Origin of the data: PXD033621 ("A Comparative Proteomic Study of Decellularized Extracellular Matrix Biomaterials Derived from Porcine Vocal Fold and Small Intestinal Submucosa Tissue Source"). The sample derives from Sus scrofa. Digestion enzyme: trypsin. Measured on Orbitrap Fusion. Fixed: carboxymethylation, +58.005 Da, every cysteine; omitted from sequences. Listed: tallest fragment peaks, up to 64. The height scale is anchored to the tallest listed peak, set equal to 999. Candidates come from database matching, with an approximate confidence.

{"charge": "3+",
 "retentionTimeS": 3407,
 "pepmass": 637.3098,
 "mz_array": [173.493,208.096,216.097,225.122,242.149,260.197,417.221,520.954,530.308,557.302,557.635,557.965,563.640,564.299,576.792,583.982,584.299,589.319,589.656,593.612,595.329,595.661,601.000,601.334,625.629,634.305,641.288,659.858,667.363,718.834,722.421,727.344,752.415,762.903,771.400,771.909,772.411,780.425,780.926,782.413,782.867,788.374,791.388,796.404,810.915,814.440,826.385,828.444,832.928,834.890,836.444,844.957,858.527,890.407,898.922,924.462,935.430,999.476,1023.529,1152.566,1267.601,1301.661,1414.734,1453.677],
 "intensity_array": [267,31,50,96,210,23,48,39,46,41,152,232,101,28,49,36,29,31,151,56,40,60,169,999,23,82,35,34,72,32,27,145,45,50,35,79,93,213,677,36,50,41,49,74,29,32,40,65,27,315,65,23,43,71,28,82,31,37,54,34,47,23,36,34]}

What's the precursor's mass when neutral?
1908.908 Da [(m/z − 1.00728) × 3].

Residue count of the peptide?
Residues: 15.

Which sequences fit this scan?
1. IQSQWDEVQEHLQNR, confident, 99%

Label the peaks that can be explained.
834.890  y13^2
242.149  b2
727.344  y11^2
225.122  b2-17
924.462  y7
634.305  y10^2
796.404  y6
667.363  y5
890.407  y14-17^2
1023.529  y8
782.867  y12-17^2
576.792  y9^2
417.221  y3
1267.601  y10
530.308  y4
826.385  y13-17^2
1152.566  y9
1453.677  y11
718.834  y11-17^2
898.922  y14^2

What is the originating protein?
Dystrophin (DMD, Q5GN48), residues 2546 to 2560 (other genes whose proteins hold it: 4).

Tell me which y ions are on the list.
y3, y4, y5, y6, y7, y8, y9, y10, y11, y13 and y14.

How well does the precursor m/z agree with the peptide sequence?
Calculated m/z: 637.3099; error: -0.1 ppm.

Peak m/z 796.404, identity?
The ion y6 gives the peak at m/z 796.404; it corresponds to the last 6 residues (EHLQNR), charge 1+.